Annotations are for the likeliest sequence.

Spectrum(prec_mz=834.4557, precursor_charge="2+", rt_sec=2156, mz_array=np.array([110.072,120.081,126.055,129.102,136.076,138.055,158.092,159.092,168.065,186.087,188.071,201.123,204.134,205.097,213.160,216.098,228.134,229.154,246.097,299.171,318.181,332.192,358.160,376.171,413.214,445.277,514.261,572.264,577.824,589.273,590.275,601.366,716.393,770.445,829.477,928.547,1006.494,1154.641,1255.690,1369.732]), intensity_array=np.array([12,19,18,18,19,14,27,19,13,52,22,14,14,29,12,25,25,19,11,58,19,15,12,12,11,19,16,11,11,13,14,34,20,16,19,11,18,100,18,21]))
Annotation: 204.134 [y2 +GK]; 332.192 [y3 +Q]; 445.277 [y4 +I]; 601.366 [y6 +GV]; 716.393 [y7 +D]; 829.477 [y8 +I]; 928.547 [y9 +V]; 1154.641 [y11 +PE]; 577.824 [y11++]; 1255.690 [y12 +T]; 1369.732 [y13 +N]; 186.087 [b2 +NA]; 299.171 [b3 +L]; 413.214 [b4 +N]; 514.261 [b5 +T]; 129.102 [y1-H2O]; 158.092 [a2]; 213.160 [internal-VI]; 216.098 [internal-NT]; 228.134 [internal-LN]
Call: NALNTPEVIDGVIQGK [very high, 99%]
Mods: none
Matched intensity: 62%
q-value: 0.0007
Precursor neutral mass: 1666.897 Da

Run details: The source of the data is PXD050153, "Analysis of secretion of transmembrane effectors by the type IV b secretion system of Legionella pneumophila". Sample from Legionella pneumophila. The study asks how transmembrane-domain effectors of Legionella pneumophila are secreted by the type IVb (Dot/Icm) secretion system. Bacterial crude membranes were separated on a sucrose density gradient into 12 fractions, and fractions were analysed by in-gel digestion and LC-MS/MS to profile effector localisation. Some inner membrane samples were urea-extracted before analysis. Proteins were proteolysed with trypsin. The instrument was Q Exactive, and the fragmentation method was HCD.